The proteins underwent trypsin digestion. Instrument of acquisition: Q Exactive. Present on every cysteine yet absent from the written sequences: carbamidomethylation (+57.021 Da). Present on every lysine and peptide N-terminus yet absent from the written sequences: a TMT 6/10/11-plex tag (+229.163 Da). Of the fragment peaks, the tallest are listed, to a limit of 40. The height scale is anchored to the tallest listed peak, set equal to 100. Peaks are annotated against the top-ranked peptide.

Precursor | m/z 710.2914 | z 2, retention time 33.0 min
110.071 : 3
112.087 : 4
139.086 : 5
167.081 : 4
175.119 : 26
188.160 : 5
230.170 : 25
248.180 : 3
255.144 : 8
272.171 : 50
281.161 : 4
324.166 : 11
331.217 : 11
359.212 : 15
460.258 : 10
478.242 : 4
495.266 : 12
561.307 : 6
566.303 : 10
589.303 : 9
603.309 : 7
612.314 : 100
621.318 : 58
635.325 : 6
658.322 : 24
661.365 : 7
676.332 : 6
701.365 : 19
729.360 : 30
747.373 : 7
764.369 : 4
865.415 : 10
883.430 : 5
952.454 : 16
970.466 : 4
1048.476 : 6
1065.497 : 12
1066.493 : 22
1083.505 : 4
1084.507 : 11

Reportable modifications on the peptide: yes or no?
Yes, modified as follows: phosphorylation on S4 and phosphorylation on S8.

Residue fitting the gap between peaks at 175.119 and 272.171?
The match is proline (P): gap 97.052, residue mass 97.053.

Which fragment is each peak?
y1 +R	175.119
y2 +P	272.171
b1 +E	359.212
b2 +T	460.258
b3 +E	589.303
y2-NH3	255.144
y5-H3PO4	495.266
y6-H3PO4	566.303
b4-H3PO4	658.322
b5-H3PO4	729.360
b7-H3PO4	883.430
a1	331.217
a3	561.307
R-NH3 immonium	112.087
whole tag	230.170

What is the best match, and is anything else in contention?
ETES(+79.97)APGS(+79.97)PR
Confidence: very high, 99%

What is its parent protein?
La-related protein 1 (LARP1, Q6PKG0), residues 514 to 523.

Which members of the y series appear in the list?
y1 and y2.

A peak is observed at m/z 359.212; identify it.
Assignment for m/z 359.212: b1, i.e. the first residue (E), charge 1+.

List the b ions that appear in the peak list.
b1, b2 and b3.